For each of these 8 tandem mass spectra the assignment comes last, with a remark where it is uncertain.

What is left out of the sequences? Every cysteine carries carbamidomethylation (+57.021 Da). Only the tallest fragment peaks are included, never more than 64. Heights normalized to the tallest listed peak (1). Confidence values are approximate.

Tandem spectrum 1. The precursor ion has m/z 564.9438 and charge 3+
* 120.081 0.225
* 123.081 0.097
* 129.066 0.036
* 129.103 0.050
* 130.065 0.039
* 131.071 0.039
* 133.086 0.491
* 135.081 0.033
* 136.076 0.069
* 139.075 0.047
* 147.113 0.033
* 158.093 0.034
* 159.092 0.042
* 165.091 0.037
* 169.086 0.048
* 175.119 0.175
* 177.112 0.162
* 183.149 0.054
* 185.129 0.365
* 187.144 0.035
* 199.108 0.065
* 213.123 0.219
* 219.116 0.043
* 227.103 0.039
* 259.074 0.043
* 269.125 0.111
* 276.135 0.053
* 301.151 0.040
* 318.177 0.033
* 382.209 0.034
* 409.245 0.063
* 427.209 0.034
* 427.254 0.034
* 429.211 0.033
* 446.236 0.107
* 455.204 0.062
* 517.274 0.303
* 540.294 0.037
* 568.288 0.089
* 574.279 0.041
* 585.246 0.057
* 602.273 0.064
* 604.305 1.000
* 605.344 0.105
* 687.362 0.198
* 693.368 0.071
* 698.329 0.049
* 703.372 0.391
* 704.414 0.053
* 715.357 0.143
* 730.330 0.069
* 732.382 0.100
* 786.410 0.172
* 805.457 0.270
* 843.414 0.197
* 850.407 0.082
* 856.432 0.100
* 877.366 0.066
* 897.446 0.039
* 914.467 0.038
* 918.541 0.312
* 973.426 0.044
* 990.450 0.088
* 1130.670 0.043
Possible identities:
1. IPGNWFQM(ox)VSAQE(me)R 90%
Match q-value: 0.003
Fragment assignments: 175.119 = y1+ | 318.177 = y2+ | 446.236 = y3+ | 517.274 = y4+ | 604.305 = y5+ | 703.372 = y6+ | 850.407 = y7+ | 382.209 = b4+ | 568.288 = b5+ | 715.357 = b6+ | 843.414 = b7+ | 990.450 = b8+ | 158.093 = y1-NH3+ | 301.151 = y2-NH3+ | 429.211 = y3-NH3+ | 786.410 = y7-CH4SO+ | 914.467 = y8-CH4SO+ | 698.329 = b6-NH3+ | 973.426 = b8-NH3+ | 183.149 = a2+ | 540.294 = a5+ | 687.362 = a6+ | 269.125 = internal PGN | 276.135 = internal FQ | 455.204 = internal PGNW | 602.273 = internal PGNWF | 730.330 = internal PGNWFQ | 120.081 = F immonium | 159.092 = W immonium

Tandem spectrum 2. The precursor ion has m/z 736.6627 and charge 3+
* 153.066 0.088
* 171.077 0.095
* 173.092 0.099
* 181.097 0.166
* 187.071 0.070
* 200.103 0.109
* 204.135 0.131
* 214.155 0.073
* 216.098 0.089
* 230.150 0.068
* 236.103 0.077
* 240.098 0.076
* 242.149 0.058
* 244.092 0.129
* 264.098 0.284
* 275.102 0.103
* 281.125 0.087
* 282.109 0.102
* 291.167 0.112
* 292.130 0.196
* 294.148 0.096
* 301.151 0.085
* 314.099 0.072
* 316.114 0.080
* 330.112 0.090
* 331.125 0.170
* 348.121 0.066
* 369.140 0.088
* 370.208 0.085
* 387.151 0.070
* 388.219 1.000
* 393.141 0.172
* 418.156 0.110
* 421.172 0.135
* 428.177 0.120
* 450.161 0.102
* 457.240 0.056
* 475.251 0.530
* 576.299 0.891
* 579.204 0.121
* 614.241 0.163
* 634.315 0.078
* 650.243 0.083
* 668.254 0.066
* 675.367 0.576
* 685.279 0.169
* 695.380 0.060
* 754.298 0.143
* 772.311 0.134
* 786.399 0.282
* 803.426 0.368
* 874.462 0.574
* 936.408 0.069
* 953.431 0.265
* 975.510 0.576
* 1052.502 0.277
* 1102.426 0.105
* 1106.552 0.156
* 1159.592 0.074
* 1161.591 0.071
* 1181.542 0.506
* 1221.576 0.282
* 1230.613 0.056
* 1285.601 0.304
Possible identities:
1. (ac)-QQEGEASSQDMTAQVTSPSGK 90%
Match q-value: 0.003
Fragment assignments: 204.135 = y2+ | 291.167 = y3+ | 388.219 = y4+ | 475.251 = y5+ | 576.299 = y6+ | 675.367 = y7+ | 803.426 = y8+ | 874.462 = y9+ | 975.510 = y10+ | 1106.552 = y11+ | 1221.576 = y12+ | 171.077 = b1+ | 428.177 = b3+ | 614.241 = b5+ | 685.279 = b6+ | 772.311 = b7+ | 1102.426 = b10+ | 370.208 = y4-H2O+ | 457.240 = y5-H2O+ | 786.399 = y8-NH3+ | 281.125 = b2-H2O+ | 282.109 = b2-NH3+ | 668.254 = b6-NH3+ | 754.298 = b7-H2O+ | 173.092 = internal TA | 187.071 = internal EG | 200.103 = internal AQ | 216.098 = internal SQ | 244.092 = internal QD | 301.151 = internal TAQ | 316.114 = internal EGE | 330.112 = internal DMT-H2O | 331.125 = internal SQD | 348.121 = internal DMT | 387.151 = internal EGEA | 418.156 = internal SSQD

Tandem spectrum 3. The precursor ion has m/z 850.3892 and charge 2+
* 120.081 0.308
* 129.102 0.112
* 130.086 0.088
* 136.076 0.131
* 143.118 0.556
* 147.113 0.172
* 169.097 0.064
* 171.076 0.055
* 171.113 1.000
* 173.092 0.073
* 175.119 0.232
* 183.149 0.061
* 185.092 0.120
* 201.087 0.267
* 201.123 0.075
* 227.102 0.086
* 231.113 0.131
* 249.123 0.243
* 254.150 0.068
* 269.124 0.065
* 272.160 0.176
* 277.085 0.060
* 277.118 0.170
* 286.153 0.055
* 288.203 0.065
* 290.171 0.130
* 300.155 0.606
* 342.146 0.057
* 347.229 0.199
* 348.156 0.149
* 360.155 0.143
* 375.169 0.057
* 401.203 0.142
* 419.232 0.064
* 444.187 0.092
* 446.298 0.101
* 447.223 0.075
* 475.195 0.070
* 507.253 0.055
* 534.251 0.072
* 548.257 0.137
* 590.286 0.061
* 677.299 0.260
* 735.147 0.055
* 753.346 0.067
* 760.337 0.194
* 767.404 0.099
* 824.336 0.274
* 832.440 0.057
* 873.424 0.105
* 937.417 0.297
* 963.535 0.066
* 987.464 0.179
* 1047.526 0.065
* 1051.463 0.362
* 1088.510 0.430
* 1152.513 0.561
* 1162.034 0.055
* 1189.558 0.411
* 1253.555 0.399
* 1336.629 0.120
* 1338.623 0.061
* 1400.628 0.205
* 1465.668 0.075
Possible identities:
1. VAEFTTNLM(ox)EEEE(me)K 90%
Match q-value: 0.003
Fragment assignments: 147.113 = y1+ | 290.171 = y2+ | 548.257 = y4+ | 677.299 = y5+ | 824.336 = y6+ | 937.417 = y7+ | 1051.463 = y8+ | 1253.555 = y10+ | 1400.628 = y11+ | 171.113 = b2+ | 300.155 = b3+ | 447.223 = b4+ | 129.102 = y1-H2O+ | 130.086 = y1-NH3+ | 401.203 = y3-H2O+ | 760.337 = y6-CH4SO+ | 873.424 = y7-CH4SO+ | 987.464 = y8-CH4SO+ | 1088.510 = y9-CH4SO+ | 1189.558 = y10-CH4SO+ | 1336.629 = y11-CH4SO+ | 1465.668 = y12-CH4SO+ | 143.118 = a2+ | 272.160 = a3+ | 419.232 = a4+ | 173.092 = internal AE-CO | 201.087 = internal AE | 231.113 = internal FT-H2O | 249.123 = internal FT | 277.085 = internal M(ox)E | 277.118 = internal EF | 348.156 = internal AEF | 375.169 = internal NLM(ox) | 120.081 = F immonium

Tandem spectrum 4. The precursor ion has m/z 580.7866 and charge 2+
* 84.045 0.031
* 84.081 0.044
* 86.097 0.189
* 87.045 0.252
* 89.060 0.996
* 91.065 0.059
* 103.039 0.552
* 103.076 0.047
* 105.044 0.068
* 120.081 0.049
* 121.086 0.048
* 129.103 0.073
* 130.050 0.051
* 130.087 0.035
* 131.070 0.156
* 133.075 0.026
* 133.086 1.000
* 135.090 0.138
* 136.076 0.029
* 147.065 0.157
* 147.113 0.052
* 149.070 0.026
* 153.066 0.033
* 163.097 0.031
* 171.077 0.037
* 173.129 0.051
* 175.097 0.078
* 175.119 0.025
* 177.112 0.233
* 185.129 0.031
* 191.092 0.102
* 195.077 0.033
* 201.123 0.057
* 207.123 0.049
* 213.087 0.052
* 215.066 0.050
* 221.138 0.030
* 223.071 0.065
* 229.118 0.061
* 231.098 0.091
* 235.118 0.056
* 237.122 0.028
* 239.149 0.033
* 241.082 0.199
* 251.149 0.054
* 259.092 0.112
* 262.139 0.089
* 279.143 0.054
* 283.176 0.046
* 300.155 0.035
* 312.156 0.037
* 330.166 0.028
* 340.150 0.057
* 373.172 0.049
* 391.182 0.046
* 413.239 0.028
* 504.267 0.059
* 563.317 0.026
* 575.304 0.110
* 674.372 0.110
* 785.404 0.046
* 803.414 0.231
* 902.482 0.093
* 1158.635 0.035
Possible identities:
1. (ac)-DTVEVALEDK 80%
Fragment assignments: 147.113 = y1+ | 262.139 = y2+ | 391.182 = y3+ | 504.267 = y4+ | 575.304 = y5+ | 674.372 = y6+ | 803.414 = y7+ | 902.482 = y8+ | 259.092 = b2+ | 129.103 = y1-H2O+ | 130.087 = y1-NH3+ | 373.172 = y3-H2O+ | 785.404 = y7-H2O+ | 241.082 = b2-H2O+ | 340.150 = b3-H2O+ | 130.050 = a1+ | 231.098 = a2+ | 330.166 = a3+ | 300.155 = internal EVA | 413.239 = internal EVAL | 84.045 = E-H2O immonium | 84.081 = K-NH3 immonium | 86.097 = L/I immonium

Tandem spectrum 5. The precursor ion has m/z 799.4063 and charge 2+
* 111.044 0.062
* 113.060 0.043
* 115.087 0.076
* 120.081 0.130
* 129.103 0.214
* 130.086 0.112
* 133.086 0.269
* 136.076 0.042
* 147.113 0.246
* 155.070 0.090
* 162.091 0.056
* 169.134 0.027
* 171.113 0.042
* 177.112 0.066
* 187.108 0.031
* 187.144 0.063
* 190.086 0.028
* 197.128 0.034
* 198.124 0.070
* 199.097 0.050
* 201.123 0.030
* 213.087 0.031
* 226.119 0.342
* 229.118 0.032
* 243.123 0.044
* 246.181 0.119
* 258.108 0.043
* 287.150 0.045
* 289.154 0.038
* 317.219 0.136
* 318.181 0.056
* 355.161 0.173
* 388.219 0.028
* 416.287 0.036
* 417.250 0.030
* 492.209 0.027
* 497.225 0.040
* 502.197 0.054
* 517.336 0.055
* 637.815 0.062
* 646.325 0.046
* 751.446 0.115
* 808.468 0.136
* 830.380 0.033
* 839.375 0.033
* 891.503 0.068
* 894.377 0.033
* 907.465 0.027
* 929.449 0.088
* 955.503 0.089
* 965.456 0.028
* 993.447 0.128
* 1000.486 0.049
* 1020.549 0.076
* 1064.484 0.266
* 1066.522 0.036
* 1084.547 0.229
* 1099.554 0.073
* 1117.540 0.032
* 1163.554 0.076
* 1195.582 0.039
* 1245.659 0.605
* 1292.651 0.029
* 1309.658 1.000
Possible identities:
1. (ac)-FVPQEM(ox)GPHTVAVK 90%
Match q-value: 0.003
Fragment assignments: 147.113 = y1+ | 246.181 = y2+ | 317.219 = y3+ | 416.287 = y4+ | 517.336 = y5+ | 751.446 = y7+ | 808.468 = y8+ | 955.503 = y9+ | 1084.547 = y10+ | 1309.658 = y12+ | 190.086 = b1+ | 289.154 = b2+ | 129.103 = y1-H2O+ | 130.086 = y1-NH3+ | 891.503 = y9-CH4SO+ | 1020.549 = y10-CH4SO+ | 1195.582 = y11-NH3+ | 1245.659 = y12-CH4SO+ | 646.325 = y12-H2O++ | 162.091 = a1+ | 169.134 = internal VP-CO | 171.113 = internal VA | 197.128 = internal VP | 198.124 = internal PQ-CO | 201.123 = internal TV | 226.119 = internal PQ | 258.108 = internal QE | 355.161 = internal PQE | 502.197 = internal PQEM(ox) | 120.081 = F immonium

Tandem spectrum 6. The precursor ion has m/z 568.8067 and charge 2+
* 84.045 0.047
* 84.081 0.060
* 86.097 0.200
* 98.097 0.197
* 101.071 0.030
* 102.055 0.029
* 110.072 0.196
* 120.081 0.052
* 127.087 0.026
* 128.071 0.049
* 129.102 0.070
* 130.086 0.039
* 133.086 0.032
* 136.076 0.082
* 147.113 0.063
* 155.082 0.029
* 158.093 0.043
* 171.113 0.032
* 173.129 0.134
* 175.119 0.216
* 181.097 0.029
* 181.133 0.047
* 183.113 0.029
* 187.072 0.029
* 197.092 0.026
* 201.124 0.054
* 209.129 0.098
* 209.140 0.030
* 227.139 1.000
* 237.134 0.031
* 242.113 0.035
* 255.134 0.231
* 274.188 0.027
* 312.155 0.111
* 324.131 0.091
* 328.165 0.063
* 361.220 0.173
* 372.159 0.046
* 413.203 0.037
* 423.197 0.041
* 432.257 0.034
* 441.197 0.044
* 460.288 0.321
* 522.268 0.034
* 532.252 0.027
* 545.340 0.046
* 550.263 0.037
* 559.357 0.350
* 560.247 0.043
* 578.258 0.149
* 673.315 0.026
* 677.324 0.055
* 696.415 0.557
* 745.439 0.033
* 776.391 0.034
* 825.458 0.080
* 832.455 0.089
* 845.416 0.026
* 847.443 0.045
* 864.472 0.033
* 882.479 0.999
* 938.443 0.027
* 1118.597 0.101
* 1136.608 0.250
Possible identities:
1. (+26)-EVGEHVVSVR 90%
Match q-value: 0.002
Fragment assignments: 175.119 = y1+ | 274.188 = y2+ | 361.220 = y3+ | 460.288 = y4+ | 559.357 = y5+ | 696.415 = y6+ | 825.458 = y7+ | 882.479 = y8+ | 255.134 = b2+ | 312.155 = b3+ | 441.197 = b4+ | 578.258 = b5+ | 677.324 = b6+ | 776.391 = b7+ | 158.093 = y1-NH3+ | 864.472 = y8-H2O+ | 560.247 = b5-H2O+ | 845.416 = b8-H2O+ | 128.071 = a1+ | 227.139 = a2+ | 413.203 = a4+ | 550.263 = a5+ | 1136.608 = p+ | 187.072 = internal GE | 209.140 = internal HV-CO | 237.134 = internal HV | 324.131 = internal GEH | 423.197 = internal VGEH | 84.045 = E-H2O immonium | 102.055 = E immonium | 110.072 = H immonium

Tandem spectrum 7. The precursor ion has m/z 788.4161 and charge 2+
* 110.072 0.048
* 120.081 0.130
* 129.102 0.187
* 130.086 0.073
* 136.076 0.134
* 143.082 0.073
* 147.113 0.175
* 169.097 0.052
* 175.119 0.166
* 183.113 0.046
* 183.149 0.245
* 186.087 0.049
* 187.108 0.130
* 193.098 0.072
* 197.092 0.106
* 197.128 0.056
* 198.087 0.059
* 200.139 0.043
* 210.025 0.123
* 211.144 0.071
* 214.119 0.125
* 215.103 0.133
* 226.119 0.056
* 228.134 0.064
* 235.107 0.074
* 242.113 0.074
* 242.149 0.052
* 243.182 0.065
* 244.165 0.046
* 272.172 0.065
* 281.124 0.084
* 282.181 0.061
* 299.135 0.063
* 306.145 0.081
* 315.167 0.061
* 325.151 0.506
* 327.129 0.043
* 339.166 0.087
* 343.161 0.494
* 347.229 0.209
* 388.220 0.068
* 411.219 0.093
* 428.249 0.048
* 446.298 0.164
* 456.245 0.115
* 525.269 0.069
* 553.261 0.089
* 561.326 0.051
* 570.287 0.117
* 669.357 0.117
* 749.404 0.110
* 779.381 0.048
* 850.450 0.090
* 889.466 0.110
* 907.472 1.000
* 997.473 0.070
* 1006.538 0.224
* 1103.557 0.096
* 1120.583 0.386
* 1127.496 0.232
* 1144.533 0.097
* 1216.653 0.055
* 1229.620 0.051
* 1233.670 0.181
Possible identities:
1. (+26)-TSQLNVGTSTDVSLK 80%
Fragment assignments: 147.113 = y1+ | 347.229 = y3+ | 446.298 = y4+ | 561.326 = y5+ | 749.404 = y7+ | 850.450 = y8+ | 907.472 = y9+ | 1006.538 = y10+ | 1120.583 = y11+ | 1233.670 = y12+ | 215.103 = b2+ | 343.161 = b3+ | 456.245 = b4+ | 570.287 = b5+ | 669.357 = b6+ | 129.102 = y1-H2O+ | 130.086 = y1-NH3+ | 889.466 = y9-H2O+ | 1103.557 = y11-NH3+ | 1216.653 = y12-NH3+ | 197.092 = b2-H2O+ | 325.151 = b3-H2O+ | 553.261 = b5-NH3+ | 187.108 = a2+ | 315.167 = a3+ | 428.249 = a4+ | 200.139 = internal LN-CO | 214.119 = internal NV | 228.134 = internal LN | 242.149 = internal QL

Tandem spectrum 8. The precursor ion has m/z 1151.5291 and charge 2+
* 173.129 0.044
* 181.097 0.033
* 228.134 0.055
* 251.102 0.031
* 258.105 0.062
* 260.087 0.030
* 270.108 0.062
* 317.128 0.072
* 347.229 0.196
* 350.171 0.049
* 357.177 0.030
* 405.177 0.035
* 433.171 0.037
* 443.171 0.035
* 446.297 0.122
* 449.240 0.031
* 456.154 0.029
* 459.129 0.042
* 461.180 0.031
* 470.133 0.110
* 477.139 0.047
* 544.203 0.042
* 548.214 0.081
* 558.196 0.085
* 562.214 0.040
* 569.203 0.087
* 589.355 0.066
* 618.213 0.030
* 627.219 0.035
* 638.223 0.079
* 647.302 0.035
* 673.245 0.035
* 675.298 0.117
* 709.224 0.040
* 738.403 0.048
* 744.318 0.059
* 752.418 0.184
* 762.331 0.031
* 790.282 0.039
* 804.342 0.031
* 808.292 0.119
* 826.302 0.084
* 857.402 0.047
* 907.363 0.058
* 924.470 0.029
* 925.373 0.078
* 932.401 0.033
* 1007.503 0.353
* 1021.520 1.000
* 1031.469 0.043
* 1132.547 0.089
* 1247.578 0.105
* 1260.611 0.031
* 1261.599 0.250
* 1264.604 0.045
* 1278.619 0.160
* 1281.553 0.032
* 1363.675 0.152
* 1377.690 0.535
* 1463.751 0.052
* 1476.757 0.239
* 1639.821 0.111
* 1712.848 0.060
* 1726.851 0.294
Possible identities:
1. DGSCGVSYVVQEPGDYE(me)VSIK 90%
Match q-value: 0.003
Fragment assignments: 347.229 = y3+ | 446.297 = y4+ | 589.355 = y5+ | 752.418 = y6+ | 924.470 = y8+ | 1021.520 = y9+ | 1278.619 = y11+ | 1377.690 = y12+ | 1476.757 = y13+ | 1639.821 = y14+ | 1726.851 = y15+ | 260.087 = b3+ | 477.139 = b5+ | 826.302 = b8+ | 925.373 = b9+ | 1132.547 = y10-H2O+ | 1260.611 = y11-H2O+ | 1261.599 = y11-NH3+ | 459.129 = b5-H2O+ | 558.196 = b6-H2O+ | 808.292 = b8-H2O+ | 907.363 = b9-H2O+ | 228.134 = internal VQ | 251.102 = internal SY | 270.108 = internal PGD | 317.128 = internal CGV | 350.171 = internal VSY | 357.177 = internal VQE | 433.171 = internal PGDY | 449.240 = internal VSYV | 675.298 = internal PGDYE(me)V

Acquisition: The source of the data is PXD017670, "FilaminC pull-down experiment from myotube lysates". Species in the dataset: Homo sapiens and Mus musculus. Pull-down study testing whether FILIP1 and other myotube proteins bind differently to two filamin C (FLNc) fragments. His-tagged FLNc domains 1-3 and domains 18-21 on Ni-NTA beads were used as bait in lysates of differentiated mouse C2 myotubes, with empty beads as control; one gel band per lane was analysed. The enzyme used for digestion was trypsin. The spectra were recorded on Q Exactive. Fragments with a clear isotope pattern were recalculated as singly charged ions.